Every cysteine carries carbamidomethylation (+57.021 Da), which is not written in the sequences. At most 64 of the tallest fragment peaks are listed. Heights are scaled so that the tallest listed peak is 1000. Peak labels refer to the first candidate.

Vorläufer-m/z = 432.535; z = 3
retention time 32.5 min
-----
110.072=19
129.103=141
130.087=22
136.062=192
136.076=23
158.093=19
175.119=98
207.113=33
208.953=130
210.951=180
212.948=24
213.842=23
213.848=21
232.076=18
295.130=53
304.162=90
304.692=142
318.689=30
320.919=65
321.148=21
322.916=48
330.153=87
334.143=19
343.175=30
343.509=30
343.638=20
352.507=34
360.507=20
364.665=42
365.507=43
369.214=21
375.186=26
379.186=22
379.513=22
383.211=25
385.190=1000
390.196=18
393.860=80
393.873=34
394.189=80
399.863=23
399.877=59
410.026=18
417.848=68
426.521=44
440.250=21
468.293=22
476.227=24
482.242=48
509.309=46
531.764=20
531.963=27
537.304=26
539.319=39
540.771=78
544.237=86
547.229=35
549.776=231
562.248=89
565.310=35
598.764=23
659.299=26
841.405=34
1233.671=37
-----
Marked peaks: 175.119: y_1 +R | 304.162: y_2 +E | 562.248: y_4 +EE | 659.299: y_5 +P | 330.153: y_5(2+) | 598.764: y_9(2+) | 158.093: y_1-NH3 | 544.237: y_4-H2O | 321.148: y_5-H2O(2+) | 364.665: y_6-H3PO4(2+) | 841.405: y_7-H3PO4 | 549.776: y_9-H3PO4(2+) | 539.319: b_5-H3PO4 | 318.689: b_6-H3PO4(2+) | 383.211: b_7-H3PO4(2+) | 399.877: precursor-H3PO4(3+)
Interpretation: VKELS[+79.9663]PEEER
ID confidence: almost certain
Mods: phosphorylation on S5 | Calculated mass: 1294.5806 Da | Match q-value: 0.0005 | From protein: Glycogenin-2 (GYG2, O15488) | Protein positions: 464-473

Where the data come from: The sample was taken from Homo sapiens. Conditions of this sample: material: brain tissue, entorhinal cortex; clinical group: Alzheimer's disease (Braak stage III-IV); extract: Fe(III)-IMAC phosphopeptide enrichment. Digestion of the proteins employed trypsin. Fragment spectra were generated by HCD and measured on Q Exactive HF.